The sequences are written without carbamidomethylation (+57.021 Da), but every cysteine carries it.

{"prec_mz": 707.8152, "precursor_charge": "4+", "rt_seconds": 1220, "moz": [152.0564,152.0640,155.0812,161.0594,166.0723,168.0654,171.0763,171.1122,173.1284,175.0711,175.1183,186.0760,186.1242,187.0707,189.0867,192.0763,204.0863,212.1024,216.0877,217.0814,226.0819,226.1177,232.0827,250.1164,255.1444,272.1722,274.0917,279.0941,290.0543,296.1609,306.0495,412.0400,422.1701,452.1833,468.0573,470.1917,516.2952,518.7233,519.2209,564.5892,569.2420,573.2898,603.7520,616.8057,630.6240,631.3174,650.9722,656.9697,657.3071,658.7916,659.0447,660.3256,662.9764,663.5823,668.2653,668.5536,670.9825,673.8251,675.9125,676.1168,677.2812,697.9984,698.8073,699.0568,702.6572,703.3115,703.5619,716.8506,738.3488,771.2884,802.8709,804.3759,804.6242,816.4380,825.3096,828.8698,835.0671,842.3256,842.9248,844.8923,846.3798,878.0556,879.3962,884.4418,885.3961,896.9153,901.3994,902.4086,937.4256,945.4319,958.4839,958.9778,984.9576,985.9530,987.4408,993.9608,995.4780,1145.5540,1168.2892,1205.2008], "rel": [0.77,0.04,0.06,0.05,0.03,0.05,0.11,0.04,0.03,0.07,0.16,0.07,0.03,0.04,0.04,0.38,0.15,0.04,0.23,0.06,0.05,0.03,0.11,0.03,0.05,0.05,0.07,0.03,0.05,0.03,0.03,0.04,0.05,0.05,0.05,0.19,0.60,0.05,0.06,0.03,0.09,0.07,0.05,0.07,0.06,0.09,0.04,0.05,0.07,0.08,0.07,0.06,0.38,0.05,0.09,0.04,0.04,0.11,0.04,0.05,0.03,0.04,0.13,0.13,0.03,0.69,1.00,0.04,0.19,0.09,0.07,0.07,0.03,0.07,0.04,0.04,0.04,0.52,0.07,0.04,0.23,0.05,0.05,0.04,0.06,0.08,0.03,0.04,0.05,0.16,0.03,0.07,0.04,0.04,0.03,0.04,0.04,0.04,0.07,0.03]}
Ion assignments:
175.1183  y1 +R
516.2952  y4 +PMI
631.3174  y5 +D
816.4380  y7 +GK
573.2898  y10²⁺ +SNQ
616.8057  y11²⁺ +S
673.8251  y12²⁺ +N
738.3488  y13²⁺ +E
802.8709  y14²⁺ +E
846.3798  y15²⁺ +S
564.5892  y15³⁺
896.9153  y16²⁺ +T
945.4319  y17²⁺ +P
630.6240  y17³⁺
993.9608  y18²⁺ +P
662.9764  y18³⁺
175.0711  b2 +SS
771.2884  b7
842.3256  b8 +A
470.1917  b9²⁺ +P
518.7233  b10²⁺ +P
569.2420  b11²⁺ +T
677.2812  b13²⁺ +SE
984.9576  y18-H2O²⁺
825.3096  b8-NH3
603.7520  b12-H2O²⁺
703.3115  prec-H2O⁴⁺
703.5619  prec-NH3⁴⁺
171.0763  int. ST-H2O
186.1242  int. GK
189.0867  int. ST
217.0814  int. TD
296.1609  int. PPT
519.2209  b10²⁺ 13C
What it could be:
1. SSTDNHEAPPTSEENSSNQGKDPMIR - 99%
Formula: C112H178N36O48S
Error: +0.1 ppm
Intensity explained: 54%
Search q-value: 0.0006

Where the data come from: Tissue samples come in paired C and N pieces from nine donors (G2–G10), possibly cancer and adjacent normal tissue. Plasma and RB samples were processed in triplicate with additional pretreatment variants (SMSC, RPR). The peptides come from proteins digested with trypsin. Peptides were fragmented with HCD.